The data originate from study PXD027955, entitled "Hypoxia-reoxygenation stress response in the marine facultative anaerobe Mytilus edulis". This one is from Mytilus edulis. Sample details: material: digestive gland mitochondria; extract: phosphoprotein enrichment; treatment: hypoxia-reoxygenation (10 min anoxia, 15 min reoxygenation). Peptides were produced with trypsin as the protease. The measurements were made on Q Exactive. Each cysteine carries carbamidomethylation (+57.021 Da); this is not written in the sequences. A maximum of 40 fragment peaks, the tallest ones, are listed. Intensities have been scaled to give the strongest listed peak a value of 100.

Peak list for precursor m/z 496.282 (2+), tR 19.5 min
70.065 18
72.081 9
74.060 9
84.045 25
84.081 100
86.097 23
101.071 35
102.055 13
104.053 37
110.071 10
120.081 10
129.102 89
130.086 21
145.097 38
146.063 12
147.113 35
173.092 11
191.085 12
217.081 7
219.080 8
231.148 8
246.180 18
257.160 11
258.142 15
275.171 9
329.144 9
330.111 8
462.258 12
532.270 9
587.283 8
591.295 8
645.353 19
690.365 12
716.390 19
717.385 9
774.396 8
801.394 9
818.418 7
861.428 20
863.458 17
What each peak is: 147.113: y1, 275.171: y2, 645.353: y5, 716.390: y6, 863.458: y7, 717.385: b6, 129.102: y1-H2O, 130.086: y1-NH3, 257.160: y2-H2O, 258.142: y2-NH3, 587.283: b5-NH3, 329.144: internal-AEQ, 84.045: imm. E-H2O, 84.081: imm. K-NH3, 86.097: imm. L/I, 101.071: imm. Q, 102.055: imm. E, 120.081: imm. F
Assignment: KFAEQIQK, confident
Elemental formula: C45H74N12O13
Explained intensity: 61%
Cleavages seen: 5 of 7
Order taken from the database: E4-I6